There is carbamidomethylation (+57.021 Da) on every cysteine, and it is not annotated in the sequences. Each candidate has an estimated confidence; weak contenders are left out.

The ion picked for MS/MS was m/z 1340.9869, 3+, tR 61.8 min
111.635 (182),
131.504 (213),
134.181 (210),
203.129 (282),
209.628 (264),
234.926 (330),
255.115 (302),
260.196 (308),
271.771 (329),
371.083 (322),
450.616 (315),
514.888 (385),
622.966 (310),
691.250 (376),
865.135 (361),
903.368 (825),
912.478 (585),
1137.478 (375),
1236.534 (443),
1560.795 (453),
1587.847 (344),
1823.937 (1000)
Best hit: GM(+15.99)HDDFAIYAVLYEVTEQVPHLDGTNSLTSDNIVLK, 0.60
Marked peaks:
111.635 (182) <unassigned>,
131.504 (213) <unassigned>,
134.181 (210) <unassigned>,
203.129 (282) <unassigned>,
209.628 (264) <unassigned>,
234.926 (330) <unassigned>,
255.115 (302) <unassigned>,
260.196 (308) <y(2)>,
271.771 (329) <unassigned>,
371.083 (322) <unassigned>,
450.616 (315) <unassigned>,
514.888 (385) <unassigned>,
622.966 (310) <unassigned>,
691.250 (376) <unassigned>,
865.135 (361) <unassigned>,
903.368 (825) <b(8)>,
912.478 (585) <y(17)++>,
1137.478 (375) <b(10)>,
1236.534 (443) <b(11)>,
1560.795 (453) <unassigned>,
1587.847 (344) <unassigned>,
1823.937 (1000) <y(17)>

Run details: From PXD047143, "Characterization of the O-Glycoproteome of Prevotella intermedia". Material from Prevotella intermedia ATCC 25611 = DSM 20706 was analysed. Digest: trypsin. Acquisition instrument: Orbitrap Fusion Lumos.